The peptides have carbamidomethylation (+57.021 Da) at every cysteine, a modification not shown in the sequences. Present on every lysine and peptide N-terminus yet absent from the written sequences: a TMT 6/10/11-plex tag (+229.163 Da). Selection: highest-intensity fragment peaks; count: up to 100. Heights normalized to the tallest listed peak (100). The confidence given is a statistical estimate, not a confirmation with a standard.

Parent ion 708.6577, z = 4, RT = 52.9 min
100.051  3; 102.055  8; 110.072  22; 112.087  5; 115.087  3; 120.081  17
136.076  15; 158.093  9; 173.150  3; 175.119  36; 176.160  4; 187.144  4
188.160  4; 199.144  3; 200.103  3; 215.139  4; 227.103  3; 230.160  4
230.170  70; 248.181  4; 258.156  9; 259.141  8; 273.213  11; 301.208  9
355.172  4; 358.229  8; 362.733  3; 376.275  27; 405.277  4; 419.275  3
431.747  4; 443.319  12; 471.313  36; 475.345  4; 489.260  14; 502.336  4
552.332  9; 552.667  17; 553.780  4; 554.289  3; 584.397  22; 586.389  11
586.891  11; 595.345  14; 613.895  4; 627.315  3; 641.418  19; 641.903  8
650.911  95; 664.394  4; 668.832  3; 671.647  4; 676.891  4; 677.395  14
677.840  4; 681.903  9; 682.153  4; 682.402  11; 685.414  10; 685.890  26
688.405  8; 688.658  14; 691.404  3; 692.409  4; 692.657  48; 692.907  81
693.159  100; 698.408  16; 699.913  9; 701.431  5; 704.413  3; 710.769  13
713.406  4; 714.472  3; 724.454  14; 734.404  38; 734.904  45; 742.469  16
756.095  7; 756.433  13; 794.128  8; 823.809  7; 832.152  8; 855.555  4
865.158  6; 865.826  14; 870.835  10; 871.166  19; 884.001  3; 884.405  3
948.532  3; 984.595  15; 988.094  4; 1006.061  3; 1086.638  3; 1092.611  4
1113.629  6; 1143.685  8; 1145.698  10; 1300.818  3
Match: AGLLGTLEEM[+15.9949]RDEKLAQLITR
Estimated confidence: 0.99
PTMs: oxidation on M10; Chemical formula: C117[13C]8H217N31[15N]2O38S; Matched intensity: 55%; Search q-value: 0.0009; Taxon: Mus musculus
Ions assigned: 175.12 -> y1, 502.34 -> y4, 701.43 -> y6, 586.39 -> y8++, 1300.82 -> y9, 650.91 -> y9++, 301.21 -> b1, 358.23 -> b2, 471.31 -> b3, 584.40 -> b4, 641.42 -> b5, 742.47 -> b6, 855.56 -> b7, 984.60 -> b8, 1113.63 -> b9, 158.09 -> y1-NH3, 258.16 -> y2-H2O, 259.14 -> y2-NH3, 641.90 -> y9-H2O++, 699.91 -> y10-NH3++, 724.45 -> b6-H2O, 1092.61 -> b16-H2O++, 273.21 -> a1, 443.32 -> a3, 714.47 -> a6, 692.66 -> p-CH4SO++++, 102.06 -> imm E, 112.09 -> imm R-NH3, 230.17 -> cleaved tag, 586.89 -> y8++ isotope, 692.91 -> p-CH4SO++++ isotope, 693.16 -> p-CH4SO++++ 2nd isotope

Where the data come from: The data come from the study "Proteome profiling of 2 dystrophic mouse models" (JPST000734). The sample is from Mus musculus. Experimental condition: strain: C57BL/6 background; material: tibialis anterior muscle; health: mixed: healthy and Duchenne muscular dystrophy models; multiplexed genotypes: wild type, mdx, mdx52 (3 mice each); fraction: IEF fraction 68. The peptides result from digestion with trypsin. The mass spectrometer used was Q Exactive, with HCD as the fragmentation method.